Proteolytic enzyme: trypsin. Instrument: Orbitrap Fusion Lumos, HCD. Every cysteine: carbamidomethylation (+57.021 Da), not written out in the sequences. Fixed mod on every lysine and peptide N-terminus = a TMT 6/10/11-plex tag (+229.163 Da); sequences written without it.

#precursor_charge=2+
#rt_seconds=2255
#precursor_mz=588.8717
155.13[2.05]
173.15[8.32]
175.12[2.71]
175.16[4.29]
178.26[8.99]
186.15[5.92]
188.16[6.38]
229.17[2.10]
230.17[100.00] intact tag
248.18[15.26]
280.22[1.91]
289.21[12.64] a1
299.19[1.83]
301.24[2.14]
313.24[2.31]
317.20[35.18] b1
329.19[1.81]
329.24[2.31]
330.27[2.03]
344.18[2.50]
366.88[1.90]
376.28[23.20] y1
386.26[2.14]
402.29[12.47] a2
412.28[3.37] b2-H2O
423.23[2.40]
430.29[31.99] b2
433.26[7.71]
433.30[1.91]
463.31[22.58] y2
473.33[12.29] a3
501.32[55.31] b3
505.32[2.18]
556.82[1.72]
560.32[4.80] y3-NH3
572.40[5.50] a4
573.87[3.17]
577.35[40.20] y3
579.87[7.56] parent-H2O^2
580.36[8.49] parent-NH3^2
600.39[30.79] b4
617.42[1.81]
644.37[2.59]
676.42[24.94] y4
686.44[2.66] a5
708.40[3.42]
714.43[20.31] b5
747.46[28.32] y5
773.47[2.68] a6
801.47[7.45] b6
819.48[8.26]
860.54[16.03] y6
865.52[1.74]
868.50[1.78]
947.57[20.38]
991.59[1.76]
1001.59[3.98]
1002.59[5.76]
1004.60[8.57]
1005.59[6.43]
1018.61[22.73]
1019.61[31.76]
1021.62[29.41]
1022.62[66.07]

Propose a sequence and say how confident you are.
SLAVNSK
Est. probability: 0.99